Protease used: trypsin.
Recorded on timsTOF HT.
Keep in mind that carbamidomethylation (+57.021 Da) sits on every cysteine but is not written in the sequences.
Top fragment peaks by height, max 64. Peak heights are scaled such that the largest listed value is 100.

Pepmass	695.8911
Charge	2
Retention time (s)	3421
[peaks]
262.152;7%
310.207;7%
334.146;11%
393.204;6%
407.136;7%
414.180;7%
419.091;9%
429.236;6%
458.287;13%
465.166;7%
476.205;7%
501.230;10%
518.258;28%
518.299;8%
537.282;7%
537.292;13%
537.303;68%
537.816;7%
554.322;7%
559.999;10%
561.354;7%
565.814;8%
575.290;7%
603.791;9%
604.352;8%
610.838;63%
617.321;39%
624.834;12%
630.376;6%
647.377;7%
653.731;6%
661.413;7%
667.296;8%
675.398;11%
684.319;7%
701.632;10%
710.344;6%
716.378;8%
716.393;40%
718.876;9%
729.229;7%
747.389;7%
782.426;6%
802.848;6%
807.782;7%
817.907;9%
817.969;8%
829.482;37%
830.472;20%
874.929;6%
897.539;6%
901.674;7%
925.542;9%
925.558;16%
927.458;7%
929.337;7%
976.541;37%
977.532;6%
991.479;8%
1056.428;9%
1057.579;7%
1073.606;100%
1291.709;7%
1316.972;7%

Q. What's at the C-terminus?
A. Residue: lysine (K).

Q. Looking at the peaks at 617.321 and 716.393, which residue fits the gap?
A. The two peaks differ by 99.072; this matches valine (V), residue mass 99.068.

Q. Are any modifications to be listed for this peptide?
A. Modifications to report: none.

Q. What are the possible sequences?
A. VAFPFLVVNQEK
Assignment confidence: 99%
Could also be: none close

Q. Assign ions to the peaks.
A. {"1073.606": "y9", "537.303": "y9++", "610.838": "y10++", "716.393": "y6", "617.321": "y5", "976.541": "y8", "829.482": "y7", "518.258": "y4", "675.398": "b6", "501.230": "y4-NH3", "1291.709": "y11"}

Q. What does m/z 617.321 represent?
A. The peak at m/z 617.321 is the ion y5, which here means the last 5 residues (VNQEK), charge 1+.